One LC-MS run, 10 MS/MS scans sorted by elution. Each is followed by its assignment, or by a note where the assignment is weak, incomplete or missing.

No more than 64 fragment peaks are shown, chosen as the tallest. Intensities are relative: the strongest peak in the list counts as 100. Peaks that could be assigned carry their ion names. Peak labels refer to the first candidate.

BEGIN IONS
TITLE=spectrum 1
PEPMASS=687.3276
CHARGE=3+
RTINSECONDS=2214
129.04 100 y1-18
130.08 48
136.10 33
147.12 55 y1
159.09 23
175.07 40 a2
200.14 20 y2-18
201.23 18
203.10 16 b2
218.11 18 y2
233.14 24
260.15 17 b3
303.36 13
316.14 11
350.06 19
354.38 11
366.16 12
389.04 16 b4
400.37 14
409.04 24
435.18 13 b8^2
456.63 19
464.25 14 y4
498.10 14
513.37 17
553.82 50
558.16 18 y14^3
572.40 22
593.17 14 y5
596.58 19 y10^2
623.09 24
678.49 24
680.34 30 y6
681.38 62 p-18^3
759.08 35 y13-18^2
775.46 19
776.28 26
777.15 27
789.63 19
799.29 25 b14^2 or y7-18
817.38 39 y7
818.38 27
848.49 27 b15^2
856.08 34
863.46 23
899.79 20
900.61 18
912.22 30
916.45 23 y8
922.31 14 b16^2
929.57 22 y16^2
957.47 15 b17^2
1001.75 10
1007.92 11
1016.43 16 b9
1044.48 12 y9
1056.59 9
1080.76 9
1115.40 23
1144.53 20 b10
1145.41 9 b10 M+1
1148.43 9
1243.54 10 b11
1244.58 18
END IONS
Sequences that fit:
#1 TTGEHEVS[Formyl]FQVHSEVFAK | 80%
Observed mass: 2058.961 Da

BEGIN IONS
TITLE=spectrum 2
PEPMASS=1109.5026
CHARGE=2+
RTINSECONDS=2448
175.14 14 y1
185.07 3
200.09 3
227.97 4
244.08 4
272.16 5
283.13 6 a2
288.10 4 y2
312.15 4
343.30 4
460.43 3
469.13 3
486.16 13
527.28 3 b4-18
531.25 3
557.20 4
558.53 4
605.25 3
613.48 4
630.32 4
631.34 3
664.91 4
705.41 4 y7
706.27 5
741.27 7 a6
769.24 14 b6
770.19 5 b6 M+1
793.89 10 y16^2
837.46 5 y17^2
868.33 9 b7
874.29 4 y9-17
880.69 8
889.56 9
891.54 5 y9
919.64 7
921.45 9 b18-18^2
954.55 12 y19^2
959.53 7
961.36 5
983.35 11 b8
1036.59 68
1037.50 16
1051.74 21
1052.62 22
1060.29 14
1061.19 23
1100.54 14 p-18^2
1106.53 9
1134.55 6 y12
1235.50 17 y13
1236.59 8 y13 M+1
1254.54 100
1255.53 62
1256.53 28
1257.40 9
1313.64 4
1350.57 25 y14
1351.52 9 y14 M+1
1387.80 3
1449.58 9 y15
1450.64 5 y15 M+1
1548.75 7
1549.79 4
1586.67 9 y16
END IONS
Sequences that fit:
#1 YFFSSHVN[Deamidated]TEGGGEASSTAIR | 99%
PTMs: deamidation on N8
Calculated monoisotopic mass: 2216.9974 Da
Cleavages seen: 11 of 20
Observed mass: 2216.991 Da
Order taken from the database: Y1-F2, F3-S4, E10-G12, G13-E14, A15-A19

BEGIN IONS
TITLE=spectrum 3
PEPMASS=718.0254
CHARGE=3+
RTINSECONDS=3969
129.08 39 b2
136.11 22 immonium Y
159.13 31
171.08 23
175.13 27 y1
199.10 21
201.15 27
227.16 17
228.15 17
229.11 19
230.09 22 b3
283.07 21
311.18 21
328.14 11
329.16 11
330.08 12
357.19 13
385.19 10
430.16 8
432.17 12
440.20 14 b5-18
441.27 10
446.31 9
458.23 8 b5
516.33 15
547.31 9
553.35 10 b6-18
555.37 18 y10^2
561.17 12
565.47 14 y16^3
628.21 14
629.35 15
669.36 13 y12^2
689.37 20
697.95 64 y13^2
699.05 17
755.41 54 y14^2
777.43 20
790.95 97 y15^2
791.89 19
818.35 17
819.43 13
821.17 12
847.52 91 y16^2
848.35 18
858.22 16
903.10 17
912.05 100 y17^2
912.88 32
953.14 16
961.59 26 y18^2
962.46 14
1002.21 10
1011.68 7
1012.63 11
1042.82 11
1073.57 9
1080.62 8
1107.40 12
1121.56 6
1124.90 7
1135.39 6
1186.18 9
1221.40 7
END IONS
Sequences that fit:
#1 GATVELADGVEGYLRASEASR picked at isotope +1 | 90%
PTMs: none
Calculated monoisotopic mass: 2150.0604 Da
Cleavages seen: 10 of 20
Observed mass: 2151.054 Da (M+1 peak)
Order taken from the database: G1-A2, V10-E11, G12-S20

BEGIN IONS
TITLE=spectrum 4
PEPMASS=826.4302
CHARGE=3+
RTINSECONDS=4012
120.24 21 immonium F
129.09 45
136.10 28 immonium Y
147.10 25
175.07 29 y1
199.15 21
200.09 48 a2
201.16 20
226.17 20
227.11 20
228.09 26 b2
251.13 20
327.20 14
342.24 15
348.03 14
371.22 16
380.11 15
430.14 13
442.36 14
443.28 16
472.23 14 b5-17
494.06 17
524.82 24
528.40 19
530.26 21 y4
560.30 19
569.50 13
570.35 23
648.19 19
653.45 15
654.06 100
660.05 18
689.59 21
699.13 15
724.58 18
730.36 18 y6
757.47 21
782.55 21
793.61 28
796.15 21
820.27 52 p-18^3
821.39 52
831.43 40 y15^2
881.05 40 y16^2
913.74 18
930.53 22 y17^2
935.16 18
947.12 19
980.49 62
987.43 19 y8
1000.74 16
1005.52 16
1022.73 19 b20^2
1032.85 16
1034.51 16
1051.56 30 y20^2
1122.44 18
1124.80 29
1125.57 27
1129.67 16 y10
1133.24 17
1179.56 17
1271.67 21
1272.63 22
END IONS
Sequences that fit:
#1 QVFGGQVVGQALYAAKETVPEER picked at isotope +1 | 90%
PTMs: none
Calculated monoisotopic mass: 2475.2758 Da
Cleavages seen: 11 of 22
Observed mass: 2476.269 Da (M+1 peak)
Order taken from the database: Q1-V2, G4-Q6, G9-Y13, K16-E17, T18-V19

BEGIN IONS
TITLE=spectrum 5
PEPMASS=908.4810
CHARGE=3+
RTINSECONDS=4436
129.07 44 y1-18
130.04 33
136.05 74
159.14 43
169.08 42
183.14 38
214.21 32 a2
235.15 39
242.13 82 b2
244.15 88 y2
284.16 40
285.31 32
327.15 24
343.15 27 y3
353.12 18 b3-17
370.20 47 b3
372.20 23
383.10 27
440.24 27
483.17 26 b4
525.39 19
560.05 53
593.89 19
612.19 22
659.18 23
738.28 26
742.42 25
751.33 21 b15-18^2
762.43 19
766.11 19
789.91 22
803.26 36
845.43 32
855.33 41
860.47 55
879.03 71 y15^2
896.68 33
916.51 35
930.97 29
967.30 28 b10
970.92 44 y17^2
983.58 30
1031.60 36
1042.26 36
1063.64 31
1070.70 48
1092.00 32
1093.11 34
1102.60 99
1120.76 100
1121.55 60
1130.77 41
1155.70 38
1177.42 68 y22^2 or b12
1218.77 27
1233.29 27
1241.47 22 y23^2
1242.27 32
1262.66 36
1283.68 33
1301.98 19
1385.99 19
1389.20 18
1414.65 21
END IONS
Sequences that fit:
#1 LQQLGGGEAIPLEGREEN[Deamidated]IVFEVPK | 65%
Observed mass: 2722.421 Da

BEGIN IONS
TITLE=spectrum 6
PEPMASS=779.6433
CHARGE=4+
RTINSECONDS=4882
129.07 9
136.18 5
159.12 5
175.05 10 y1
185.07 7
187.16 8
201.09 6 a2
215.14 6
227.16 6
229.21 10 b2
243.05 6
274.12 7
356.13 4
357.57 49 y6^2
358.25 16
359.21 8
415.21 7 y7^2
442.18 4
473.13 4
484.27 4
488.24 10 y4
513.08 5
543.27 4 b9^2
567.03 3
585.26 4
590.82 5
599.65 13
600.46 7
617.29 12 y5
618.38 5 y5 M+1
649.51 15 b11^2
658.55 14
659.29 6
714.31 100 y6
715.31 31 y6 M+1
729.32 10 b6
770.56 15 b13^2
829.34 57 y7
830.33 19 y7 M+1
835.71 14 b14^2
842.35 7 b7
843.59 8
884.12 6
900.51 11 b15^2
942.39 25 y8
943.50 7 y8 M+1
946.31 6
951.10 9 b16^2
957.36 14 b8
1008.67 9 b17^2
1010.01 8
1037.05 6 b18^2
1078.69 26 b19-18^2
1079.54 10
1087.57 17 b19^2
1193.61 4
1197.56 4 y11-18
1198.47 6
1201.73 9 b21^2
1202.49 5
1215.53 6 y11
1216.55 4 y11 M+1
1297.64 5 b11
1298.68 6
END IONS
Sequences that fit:
#1 VEQRTDLDKLVIEMETN[Deamidated]GTIDPEEAIR | 98%
PTMs: deamidation on N17
Calculated monoisotopic mass: 3114.5391 Da
Cleavages seen: 18 of 26
Observed mass: 3114.544 Da
Order taken from the database: V1-E2, Q3-D6, L10-V11, I12-E13, E24-I26

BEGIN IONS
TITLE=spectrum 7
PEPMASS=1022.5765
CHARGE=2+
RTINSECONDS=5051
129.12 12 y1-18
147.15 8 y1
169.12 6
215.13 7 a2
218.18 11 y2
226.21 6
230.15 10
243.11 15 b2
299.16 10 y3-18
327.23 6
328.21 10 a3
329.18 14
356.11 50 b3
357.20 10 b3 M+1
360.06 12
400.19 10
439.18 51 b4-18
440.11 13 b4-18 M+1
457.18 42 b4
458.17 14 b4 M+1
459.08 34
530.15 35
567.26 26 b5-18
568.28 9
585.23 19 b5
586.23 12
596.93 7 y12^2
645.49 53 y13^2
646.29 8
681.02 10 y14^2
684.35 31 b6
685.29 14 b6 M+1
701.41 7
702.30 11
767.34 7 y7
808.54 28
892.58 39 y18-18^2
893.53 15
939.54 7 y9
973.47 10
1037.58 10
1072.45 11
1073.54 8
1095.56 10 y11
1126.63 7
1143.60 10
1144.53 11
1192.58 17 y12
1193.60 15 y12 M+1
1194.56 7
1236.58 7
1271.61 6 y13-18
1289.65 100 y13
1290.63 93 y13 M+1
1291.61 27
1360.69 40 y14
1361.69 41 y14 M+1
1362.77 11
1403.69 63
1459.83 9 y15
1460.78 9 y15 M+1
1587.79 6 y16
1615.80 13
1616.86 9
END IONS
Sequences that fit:
#1 [Formyl]-TLLTQVAPPGVTAHVVDVAK | 90%
PTMs: formylation on the N-terminus
Calculated monoisotopic mass: 2043.1364 Da
Cleavages seen: 12 of 19
Observed mass: 2043.138 Da
Order taken from the database: T1-L2, G10-V11, T12-A13, H14-V18

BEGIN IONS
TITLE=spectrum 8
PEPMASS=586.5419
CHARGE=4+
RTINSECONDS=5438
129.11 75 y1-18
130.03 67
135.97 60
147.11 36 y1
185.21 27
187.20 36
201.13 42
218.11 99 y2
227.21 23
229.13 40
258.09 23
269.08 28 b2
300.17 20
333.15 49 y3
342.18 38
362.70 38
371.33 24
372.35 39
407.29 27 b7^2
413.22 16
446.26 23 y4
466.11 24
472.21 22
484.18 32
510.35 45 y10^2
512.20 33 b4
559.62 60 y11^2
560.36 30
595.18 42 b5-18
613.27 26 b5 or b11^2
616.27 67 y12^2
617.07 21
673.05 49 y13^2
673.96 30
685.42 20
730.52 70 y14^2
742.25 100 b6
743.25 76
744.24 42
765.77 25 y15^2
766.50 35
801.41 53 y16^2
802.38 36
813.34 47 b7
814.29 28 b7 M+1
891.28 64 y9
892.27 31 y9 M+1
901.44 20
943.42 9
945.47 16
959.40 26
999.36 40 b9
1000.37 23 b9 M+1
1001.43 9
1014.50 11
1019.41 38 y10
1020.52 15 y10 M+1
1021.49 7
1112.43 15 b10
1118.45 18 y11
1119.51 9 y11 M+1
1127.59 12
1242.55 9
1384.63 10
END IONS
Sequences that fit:
#1 HMGWTEAADLIVKGMEGAIN[Deamidated]AK | 99%
PTMs: deamidation on N20
Calculated monoisotopic mass: 2342.1399 Da
Cleavages seen: 14 of 21
Observed mass: 2342.138 Da
Order taken from the database: H1-M2, G3-W4, T5-E6, G14-A18

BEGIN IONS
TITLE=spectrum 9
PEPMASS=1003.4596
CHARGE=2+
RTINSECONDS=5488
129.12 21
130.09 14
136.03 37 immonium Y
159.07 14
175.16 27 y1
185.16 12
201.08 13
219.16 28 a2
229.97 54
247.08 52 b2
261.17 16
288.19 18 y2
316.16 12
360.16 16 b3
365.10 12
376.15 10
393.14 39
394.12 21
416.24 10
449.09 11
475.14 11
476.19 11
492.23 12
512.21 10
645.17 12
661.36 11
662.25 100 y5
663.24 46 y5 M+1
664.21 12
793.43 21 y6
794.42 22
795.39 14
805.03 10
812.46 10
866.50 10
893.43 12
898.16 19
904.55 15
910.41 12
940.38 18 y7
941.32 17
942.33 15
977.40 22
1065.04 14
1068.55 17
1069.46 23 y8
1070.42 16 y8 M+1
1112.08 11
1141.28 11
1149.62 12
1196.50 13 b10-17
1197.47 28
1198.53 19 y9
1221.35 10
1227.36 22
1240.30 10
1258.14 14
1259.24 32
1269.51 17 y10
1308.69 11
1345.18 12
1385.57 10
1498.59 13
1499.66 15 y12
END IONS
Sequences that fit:
#1 VFIM[Oxidation]DDAEQ[Deamidated]FMPNYLR | 65%
#2 VFIM[Oxidation]DDAEQFMPN[Deamidated]YLR | 15%
Positional isomers that this scan does not fully resolve.
Observed mass: 2004.905 Da

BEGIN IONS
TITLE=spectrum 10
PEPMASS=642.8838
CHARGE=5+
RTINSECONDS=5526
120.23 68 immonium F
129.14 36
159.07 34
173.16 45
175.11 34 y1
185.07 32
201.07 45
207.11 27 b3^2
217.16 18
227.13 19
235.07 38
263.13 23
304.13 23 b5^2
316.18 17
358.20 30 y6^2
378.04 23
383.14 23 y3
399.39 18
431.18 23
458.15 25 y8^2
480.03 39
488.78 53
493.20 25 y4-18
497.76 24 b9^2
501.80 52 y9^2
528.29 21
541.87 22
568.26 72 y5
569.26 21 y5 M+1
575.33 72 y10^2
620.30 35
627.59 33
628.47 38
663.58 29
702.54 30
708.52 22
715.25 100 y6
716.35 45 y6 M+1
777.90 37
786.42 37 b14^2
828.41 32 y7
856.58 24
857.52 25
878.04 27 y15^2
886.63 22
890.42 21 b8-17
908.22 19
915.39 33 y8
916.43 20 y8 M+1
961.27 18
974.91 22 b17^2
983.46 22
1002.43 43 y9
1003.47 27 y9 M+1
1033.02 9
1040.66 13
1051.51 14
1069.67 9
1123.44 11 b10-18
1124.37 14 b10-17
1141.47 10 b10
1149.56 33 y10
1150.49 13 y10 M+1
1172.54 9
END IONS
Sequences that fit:
#1 QFHHGDGQSFN[Deamidated]AEDFDDIFSSIFGQHAR | 80%
Observed mass: 3209.383 Da

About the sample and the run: The peptides result from digestion with trypsin. The fragmentation method was HCD, and the measurements were made on Orbitrap Fusion. Expect fragment mass errors of up to 0.5 m/z.